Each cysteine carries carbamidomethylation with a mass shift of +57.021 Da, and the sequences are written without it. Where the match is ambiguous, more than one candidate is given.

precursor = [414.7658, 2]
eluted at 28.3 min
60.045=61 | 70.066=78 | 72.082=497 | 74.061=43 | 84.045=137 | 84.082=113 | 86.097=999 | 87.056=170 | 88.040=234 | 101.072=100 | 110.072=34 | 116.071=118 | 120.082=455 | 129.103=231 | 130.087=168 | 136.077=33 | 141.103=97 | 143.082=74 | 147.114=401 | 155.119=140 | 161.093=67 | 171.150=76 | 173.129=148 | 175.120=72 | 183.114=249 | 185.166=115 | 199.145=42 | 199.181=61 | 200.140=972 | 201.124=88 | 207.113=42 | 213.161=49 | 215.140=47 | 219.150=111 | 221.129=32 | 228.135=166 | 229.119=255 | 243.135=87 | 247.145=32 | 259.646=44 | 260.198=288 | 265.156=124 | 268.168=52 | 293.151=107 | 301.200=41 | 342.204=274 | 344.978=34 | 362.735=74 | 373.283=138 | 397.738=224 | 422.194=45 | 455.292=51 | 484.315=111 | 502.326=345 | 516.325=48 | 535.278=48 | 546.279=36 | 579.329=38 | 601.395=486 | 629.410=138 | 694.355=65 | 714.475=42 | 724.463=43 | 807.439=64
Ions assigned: 147.114 [y1] | 260.198 [y2] | 373.283 [y3] | 502.326 [y4] | 601.395 [y5] | 301.200 [y5++] | 714.475 [y6] | 228.135 [b2] | 129.103 [y1-H2O] | 130.087 [y1-NH3] | 484.315 [y4-H2O] | 87.056 [a1] | 200.140 [a2] | 185.166 [internal-LV-CO] | 201.124 [internal-VE-CO] | 213.161 [internal-LV] | 215.140 [internal-EI-CO] | 229.119 [internal-VE] | 243.135 [internal-EI] | 342.204 [internal-LVE] | 455.292 [internal-LVEI] | 72.082 [imm V] | 84.045 [imm E-H2O] | 84.082 [imm K-NH3] | 86.097 [imm L/I]
Ranking: {"NLVEIIK": "99%"}
Modifications: none | Chemical formula: C38H69N9O11 | Calculated monoisotopic mass: 827.5117 Da | Mass error: +6.5 ppm | Share of listed intensity explained: 64% | Bond coverage: 6 of 6 | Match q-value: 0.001 | Observed mass: 827.517 Da | Residues whose order the peaks leave open: none

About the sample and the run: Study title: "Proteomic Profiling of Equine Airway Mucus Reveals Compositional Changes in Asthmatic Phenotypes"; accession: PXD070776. In terms of species, the sample is from Equus caballus. Sample conditions: material: airway mucus from bronchoalveolar lavage fluid; extract: Alcian Blue precipitated mucus pellet, FASP tryptic digest. Peptides were produced with trypsin as the protease. Fragmentation by HCD; spectra measured on Q Exactive HF.